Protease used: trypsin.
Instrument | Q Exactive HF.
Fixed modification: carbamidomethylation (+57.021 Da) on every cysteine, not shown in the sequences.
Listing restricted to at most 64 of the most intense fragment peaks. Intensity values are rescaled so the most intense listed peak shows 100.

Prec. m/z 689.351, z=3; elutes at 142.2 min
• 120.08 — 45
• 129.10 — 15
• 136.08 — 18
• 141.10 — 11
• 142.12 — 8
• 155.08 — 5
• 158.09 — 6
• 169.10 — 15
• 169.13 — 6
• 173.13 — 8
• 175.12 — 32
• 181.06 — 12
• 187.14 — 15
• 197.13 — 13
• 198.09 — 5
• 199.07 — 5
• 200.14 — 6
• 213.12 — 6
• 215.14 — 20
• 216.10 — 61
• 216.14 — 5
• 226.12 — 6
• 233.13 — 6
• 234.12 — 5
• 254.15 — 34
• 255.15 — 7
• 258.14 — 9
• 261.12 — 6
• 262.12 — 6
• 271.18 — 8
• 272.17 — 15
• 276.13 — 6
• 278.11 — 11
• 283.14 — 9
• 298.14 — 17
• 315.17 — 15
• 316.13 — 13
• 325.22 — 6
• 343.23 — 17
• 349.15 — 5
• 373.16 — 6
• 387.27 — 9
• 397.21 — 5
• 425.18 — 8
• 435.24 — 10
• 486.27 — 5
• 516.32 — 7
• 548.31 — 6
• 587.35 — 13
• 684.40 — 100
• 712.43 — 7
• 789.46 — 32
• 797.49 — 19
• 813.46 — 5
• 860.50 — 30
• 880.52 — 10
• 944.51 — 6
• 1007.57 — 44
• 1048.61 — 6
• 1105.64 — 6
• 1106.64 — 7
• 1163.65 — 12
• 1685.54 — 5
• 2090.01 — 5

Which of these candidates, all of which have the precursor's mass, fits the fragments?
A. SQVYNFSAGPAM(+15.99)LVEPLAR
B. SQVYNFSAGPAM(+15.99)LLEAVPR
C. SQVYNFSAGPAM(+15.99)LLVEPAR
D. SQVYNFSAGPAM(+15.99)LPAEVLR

D. Matched b and y fragment ions: 6 for A, 7 for B, 6 for C and 9 for D.

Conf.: 0.99
What each peak is: 175.12 y1, 387.27 y3, 516.32 y4, 587.35 y5, 684.40 y6, 797.49 y7, 944.51 y8, 216.10 b2, 315.17 b3, 158.09 y1-NH3, 271.18 y2-NH3, 880.52 y8-CH4SO, 1048.61 y10-CH4SO, 1105.64 y11-CH4SO, 198.09 b2-H2O, 199.07 b2-NH3, 298.14 b3-NH3, 141.10 internal PA-CO, 155.08 internal GP, 169.10 internal PA, 226.12 internal AGP, 234.12 internal NF-CO, 262.12 internal NF, 278.11 internal YN, 316.13 internal PAM(+15.99), 349.15 internal NFS, 373.16 internal GPAM(+15.99), 397.21 internal PAEV, 425.18 internal YNF, 120.08 F immonium, 136.08 Y immonium
Another precursor seems to contribute: LTGVFAGALLYPR, charge 2, m/z 689.40; its peaks: 215.14 b2, 435.24 y3, 789.46 y7, 860.50 y8, 1007.57 y9, 1106.64 y10, 1163.65 y11